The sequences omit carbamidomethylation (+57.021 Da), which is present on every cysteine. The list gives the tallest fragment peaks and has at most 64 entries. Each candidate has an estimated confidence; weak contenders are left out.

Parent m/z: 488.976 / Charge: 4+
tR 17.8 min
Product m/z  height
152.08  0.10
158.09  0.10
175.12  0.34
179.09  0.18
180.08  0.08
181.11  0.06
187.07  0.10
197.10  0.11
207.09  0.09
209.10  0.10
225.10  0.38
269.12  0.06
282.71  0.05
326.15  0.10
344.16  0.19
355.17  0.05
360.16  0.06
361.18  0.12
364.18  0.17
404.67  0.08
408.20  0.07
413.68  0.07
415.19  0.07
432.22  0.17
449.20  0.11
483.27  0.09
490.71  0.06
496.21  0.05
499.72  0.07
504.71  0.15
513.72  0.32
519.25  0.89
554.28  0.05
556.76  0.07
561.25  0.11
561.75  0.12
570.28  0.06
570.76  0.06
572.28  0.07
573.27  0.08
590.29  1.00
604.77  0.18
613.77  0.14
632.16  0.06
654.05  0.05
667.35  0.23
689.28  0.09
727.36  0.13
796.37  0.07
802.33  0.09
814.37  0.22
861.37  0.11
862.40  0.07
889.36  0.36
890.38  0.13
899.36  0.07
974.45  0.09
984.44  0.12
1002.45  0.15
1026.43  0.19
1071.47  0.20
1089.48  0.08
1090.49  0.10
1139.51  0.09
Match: HSTGDRGDAELSHASAGER 99%
Elemental formula: C76H121N29O32; Calculated monoisotopic mass: 1951.8732 Da; Backbone bonds with an ion: 12 of 18; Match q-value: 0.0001; Precursor neutral mass: 1951.875 Da; Residues the ladder does not order: H1-S2, G4-D8, G17-E18
What each peak is:
590.29 y6
519.25 y5
225.10 b2
175.12 y1
513.72 b10(2+)
814.37 y8
1026.43 b10
344.16 y3-NH3
604.77 b12-H2O(2+)
432.22 y4
364.18 y7(2+)
504.71 b10-H2O(2+)
613.77 b12(2+)
361.18 y3
561.75 b11-H2O(2+) 13C
197.10 a2
449.20 b9(2+)
561.25 b11-H2O(2+)
158.09 y1-NH3
209.10 HA internal
326.15 b3
187.07 DA internal
207.09 b2-H2O
1139.51 b11
573.27 y6-NH3
404.67 b8-H2O(2+)
796.37 y8-H2O
413.68 b8(2+)
572.28 y6-H2O
415.19 y4-NH3
181.11 HA-CO internal
355.17 y7-H2O(2+)

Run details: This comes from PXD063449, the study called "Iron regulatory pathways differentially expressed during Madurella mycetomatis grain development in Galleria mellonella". Sample from Madurella mycetomatis. Madurella mycetomatis grain formation was studied in a Galleria mellonella larval infection model by transcriptomics. Sample conditions: strain: MM55; material: mycelia; treatment: iron limitation; time: 7 days; medium: iron-deplete yeast nitrogen base with glucose and glutamine, pH 6.5; extract: SDS lysate, FASP tryptic digest. The sample was digested using trypsin. The fragmentation method was HCD, and the measurements were made on Q Exactive.